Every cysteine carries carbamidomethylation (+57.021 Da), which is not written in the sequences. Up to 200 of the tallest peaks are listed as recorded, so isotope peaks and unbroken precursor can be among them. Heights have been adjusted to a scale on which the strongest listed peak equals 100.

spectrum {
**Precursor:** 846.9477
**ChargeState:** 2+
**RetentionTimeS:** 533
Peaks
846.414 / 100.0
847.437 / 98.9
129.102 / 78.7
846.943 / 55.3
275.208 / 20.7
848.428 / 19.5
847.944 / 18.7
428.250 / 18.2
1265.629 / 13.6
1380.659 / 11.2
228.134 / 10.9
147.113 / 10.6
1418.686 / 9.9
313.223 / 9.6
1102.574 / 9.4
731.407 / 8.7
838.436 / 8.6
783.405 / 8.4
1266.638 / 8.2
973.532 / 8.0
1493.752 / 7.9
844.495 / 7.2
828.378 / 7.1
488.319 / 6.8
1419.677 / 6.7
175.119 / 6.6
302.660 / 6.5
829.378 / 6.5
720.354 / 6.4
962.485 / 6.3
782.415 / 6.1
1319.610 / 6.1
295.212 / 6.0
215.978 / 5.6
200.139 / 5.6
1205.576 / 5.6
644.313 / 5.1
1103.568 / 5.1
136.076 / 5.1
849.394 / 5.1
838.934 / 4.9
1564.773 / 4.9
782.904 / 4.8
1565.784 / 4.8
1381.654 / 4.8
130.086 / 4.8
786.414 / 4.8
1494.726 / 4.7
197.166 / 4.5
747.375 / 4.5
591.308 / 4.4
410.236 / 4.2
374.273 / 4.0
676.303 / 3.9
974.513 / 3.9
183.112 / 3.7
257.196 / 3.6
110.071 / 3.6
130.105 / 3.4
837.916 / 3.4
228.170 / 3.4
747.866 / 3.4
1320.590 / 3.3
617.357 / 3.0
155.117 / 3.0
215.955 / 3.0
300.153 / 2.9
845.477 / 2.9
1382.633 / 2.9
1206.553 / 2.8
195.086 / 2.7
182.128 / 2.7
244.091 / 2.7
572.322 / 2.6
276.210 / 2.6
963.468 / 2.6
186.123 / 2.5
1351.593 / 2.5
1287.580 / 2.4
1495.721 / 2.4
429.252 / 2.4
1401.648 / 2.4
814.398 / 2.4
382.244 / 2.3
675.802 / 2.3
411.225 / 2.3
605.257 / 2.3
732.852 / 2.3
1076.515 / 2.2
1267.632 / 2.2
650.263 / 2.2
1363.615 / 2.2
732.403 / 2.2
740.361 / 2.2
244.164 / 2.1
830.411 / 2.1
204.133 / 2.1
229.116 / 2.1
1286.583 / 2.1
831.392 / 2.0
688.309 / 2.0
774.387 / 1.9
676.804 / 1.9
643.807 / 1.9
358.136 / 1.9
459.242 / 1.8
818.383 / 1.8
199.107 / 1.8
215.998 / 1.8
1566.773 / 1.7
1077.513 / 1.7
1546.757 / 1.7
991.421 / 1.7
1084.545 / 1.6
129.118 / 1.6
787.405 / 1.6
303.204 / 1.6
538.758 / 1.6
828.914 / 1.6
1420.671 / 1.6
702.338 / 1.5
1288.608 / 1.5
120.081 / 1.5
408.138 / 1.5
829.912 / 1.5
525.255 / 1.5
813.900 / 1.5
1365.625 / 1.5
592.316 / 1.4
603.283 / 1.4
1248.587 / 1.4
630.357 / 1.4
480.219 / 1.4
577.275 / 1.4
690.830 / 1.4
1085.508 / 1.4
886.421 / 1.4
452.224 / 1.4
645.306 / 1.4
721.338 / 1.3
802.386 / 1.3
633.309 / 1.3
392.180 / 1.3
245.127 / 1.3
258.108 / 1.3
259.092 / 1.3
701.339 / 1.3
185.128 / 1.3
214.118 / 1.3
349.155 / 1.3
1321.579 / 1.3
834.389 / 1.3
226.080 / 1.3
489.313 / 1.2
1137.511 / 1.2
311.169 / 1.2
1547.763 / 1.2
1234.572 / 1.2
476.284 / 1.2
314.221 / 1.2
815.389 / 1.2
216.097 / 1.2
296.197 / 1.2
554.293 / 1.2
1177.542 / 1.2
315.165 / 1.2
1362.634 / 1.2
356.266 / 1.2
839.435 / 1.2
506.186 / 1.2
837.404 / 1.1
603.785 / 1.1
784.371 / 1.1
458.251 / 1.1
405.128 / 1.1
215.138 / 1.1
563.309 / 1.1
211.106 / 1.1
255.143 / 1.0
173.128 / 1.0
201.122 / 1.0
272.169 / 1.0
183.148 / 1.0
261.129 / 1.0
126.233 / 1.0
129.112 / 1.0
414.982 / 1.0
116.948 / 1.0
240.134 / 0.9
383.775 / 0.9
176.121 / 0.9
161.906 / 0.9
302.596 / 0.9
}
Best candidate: KALDYEELNENVKK 99%
Mods: none
Calculated monoisotopic mass: 1691.8730 Da
Intensity explained: 63%
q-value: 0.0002
Source protein: Alanine aminotransferase 2 (BRADI_1g59220v3, A0A2K2DSF5)
Protein positions: 4-17
Precursor neutral mass: 1691.881 Da
Residues the ladder does not order: none
Assigned peaks:
  129.102 y1-H2O
  130.086 y1-NH3
  136.076 immonium Y
  147.113 y1
  182.128 b2-H2O
  183.112 b2-NH3
  185.128 internal AL
  186.123 internal NV-CO
  200.139 b2
  201.122 internal LD-CO
  214.118 internal NV
  216.097 internal NE-CO
  226.080 internal NE-H2O
  228.134 internal LN
  228.170 internal VK
  229.116 internal LD
  244.091 internal NE
  257.196 y2-H2O
  259.092 internal EE
  275.208 y2
  276.210 y2 M+1
  295.212 b3-H2O
  296.197 b3-NH3
  300.153 internal ALD
  313.223 b3
  356.266 y3-H2O
  358.136 internal NEN
  374.273 y3
  392.180 internal LDY
  408.138 internal DYE
  410.236 b4-H2O
  411.225 b4-NH3
  428.250 b4
  429.252 b4 M+1
  488.319 y4
  538.758 b9++
  591.308 b5
  592.316 b5 M+1
  603.283 b10++
  603.785 b10++ M+1
  617.357 y5
  690.830 y11++
  701.339 b12-NH3++
  702.338 b6-H2O
  720.354 b6
  731.407 y6
  747.375 y12++
  774.387 y13-NH3++
  782.904 y13++
  783.405 y13++ M+1
  831.392 b7-H2O
  838.436 precursor-NH3++
  838.934 precursor-NH3++ M+1
  839.435 precursor-NH3++ M+2
  844.495 y7
  846.943 precursor++
  847.437 precursor++ M+1
  847.944 precursor++ M+2
  849.394 b7
  962.485 b8
  973.532 y8
  1076.515 b9
  1077.513 b9 M+1
  1084.545 y9-H2O
  1102.574 y9
  1103.568 y9 M+1
  1205.576 b10
  1248.587 y10-NH3
  1265.629 y10
  1266.638 y10 M+1
  1267.632 y10 M+2
  1319.610 b11
  1362.634 y11-H2O
  1363.615 y11-NH3
  1380.659 y11
  1381.654 y11 M+1
  1401.648 b12-NH3
  1418.686 b12
  1493.752 y12
  1546.757 b13
  1547.763 b13 M+1
  1564.773 y13
  1565.784 y13 M+1

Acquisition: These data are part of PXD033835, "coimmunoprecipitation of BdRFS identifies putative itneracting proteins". Biological source: Brachypodium distachyon. Digestion enzyme: trypsin. Instrument: Q Exactive HF; fragmentation: HCD.